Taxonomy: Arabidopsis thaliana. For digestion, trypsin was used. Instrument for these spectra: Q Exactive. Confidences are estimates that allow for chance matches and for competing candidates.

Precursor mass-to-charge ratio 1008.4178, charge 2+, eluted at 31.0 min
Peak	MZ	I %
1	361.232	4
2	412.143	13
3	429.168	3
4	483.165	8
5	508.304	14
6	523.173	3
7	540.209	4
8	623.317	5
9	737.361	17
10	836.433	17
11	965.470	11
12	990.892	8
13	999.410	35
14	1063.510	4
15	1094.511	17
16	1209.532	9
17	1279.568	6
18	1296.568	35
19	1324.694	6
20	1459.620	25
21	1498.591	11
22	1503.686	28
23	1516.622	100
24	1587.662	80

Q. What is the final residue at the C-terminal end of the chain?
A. R, that is, arginine.

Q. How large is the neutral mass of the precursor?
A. 2014.821 Da, which is the difference m/z − 1.00728 multiplied by 2.

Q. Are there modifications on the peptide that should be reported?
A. Yes. What should be reported: dioxidation on M7.

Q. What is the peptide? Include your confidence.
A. {"QDGQAGM[+31.9898]SDEEVNDFVSR": 0.90}

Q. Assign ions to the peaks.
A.
412.143,b4-NH3
429.168,b4
540.209,b6-NH3
623.317,y5
737.361,y6
836.433,y7
965.470,y8
999.410,precursor-H2O++
1094.511,y9
1209.532,y10
1279.568,y11-NH3
1296.568,y11
1459.620,y12
1498.591,y13-H2O
1516.622,y13
1587.662,y14

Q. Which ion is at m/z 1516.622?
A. It is y13 at m/z 1516.622: the last 13 residues (GMSDEEVNDFVSR), charge 1+.

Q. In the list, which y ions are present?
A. y5, y6, y7, y8, y9, y10, y11, y12, y13 and y14.

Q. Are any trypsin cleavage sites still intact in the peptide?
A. No site was missed.

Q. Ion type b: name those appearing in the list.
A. b4.